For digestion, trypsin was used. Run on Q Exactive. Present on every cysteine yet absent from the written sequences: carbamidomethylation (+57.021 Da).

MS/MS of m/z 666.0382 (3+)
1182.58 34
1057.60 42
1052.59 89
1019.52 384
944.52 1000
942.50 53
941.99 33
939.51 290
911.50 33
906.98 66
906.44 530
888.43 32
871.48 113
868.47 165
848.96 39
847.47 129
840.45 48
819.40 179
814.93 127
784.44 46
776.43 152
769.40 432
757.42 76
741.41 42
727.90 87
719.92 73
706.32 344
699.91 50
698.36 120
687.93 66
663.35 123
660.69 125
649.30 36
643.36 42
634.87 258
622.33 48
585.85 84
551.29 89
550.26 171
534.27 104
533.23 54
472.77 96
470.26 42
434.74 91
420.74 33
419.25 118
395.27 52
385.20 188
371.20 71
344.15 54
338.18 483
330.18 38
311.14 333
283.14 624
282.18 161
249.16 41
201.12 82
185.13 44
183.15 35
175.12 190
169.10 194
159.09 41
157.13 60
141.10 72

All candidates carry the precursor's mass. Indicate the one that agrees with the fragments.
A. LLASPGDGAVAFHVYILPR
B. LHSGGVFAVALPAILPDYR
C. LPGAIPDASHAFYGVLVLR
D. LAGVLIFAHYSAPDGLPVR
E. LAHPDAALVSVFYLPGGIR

LHSGGVFAVALPAILPDYR, listed as B.

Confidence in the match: confident
Peaks accounted for: int(PA-CO) 141.10; int(AL-CO) 157.13; int(PA) 169.10; y1 175.12; int(AL) 185.13; int(ALP) 282.18; b3 338.18; b8 2+ 385.20; int(LPAI) 395.27; b9 2+ 434.74; b10 2+ 470.26; y8 2+ 472.77; y4-NH3 533.23; y4 550.26; b6 551.29; y5 663.35; b7 698.36; a8 741.41; b8 769.40; y6 776.43; y7 847.47; b9 868.47; b18 2+ 911.50; b10 939.51; y8 944.52; b11 1052.59; y9 1057.60